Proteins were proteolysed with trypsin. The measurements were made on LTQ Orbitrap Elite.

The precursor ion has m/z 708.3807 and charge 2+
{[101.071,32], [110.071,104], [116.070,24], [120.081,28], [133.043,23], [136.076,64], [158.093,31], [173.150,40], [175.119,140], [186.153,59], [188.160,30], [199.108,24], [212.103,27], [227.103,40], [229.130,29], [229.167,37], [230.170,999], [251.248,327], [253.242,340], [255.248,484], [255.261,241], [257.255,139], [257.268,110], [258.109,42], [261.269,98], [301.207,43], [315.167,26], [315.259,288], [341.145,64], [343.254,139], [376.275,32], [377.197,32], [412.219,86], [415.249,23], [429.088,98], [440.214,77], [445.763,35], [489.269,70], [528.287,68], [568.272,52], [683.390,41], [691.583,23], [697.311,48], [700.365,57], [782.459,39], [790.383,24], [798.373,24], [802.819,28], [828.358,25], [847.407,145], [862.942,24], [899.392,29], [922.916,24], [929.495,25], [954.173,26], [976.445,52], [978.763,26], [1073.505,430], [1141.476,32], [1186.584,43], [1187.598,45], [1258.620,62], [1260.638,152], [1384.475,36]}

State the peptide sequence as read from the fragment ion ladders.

A precursor at m/z 708.3807 with charge 2+ means a neutral mass of 1414.747 Da.

Start at 19.018 (water plus a proton) and follow the y series from the C-terminus:
y1 175.119: +156.101 = R
y3 377.197: +202.078 = a gap that fits A + M, or D + S, or T + T (order open)
y(n) 790.383: +413.186 = a stretch of undetermined residues
y(n) 847.407: +57.024 = G
y(n) 976.445: +129.038 = E
y(n) 1073.505: +97.060 = P
Gap from the last y ion to MH+: 342.25 = L/I with the terminal +229.16

For the b series, read from the N-terminus and start from a proton (1.007):
b1 343.254: +342.247 = L/I with the terminal +229.16
b(n) 683.390: +340.136 = a stretch of undetermined residues
b(n) 782.459: +99.069 = V

The complement of y 790.383 lies 57.01 from b 683.390: G
The complement of y 377.197 lies 257.11 from b 782.459: a gap that fits A + W, or E + Q (order open)

Reading, N- to C-terminus: [TMT6plex]-LPEGGV<gap 257.11><gap 202.078>R (unresolved stretches are given as masses). Leu and Ile weigh the same, so both are written L.

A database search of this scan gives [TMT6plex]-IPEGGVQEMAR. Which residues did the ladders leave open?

QE weighs 257.101, for the gap of 257.11.
MA weighs 202.078, for the gap of 202.078.
The whole peptide comes to 1414.744 Da, against 1414.747 measured.

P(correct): 0.99
Assigned peaks: 230.170 is whole tag | 1073.505 is y10 | 315.259 is a1 | 847.407 is y8 | 175.119 is y1 | 343.254 is b1 | 440.214 is internal-PEGGV | 341.145 is internal-PEGG | 568.272 is internal-PEGGVQ | 976.445 is y9 | 683.390 is b5 | 782.459 is b6 | 101.071 is Q immonium | 377.197 is y3 | 158.093 is y1-NH3 | 229.130 is y2-NH3 | 790.383 is y7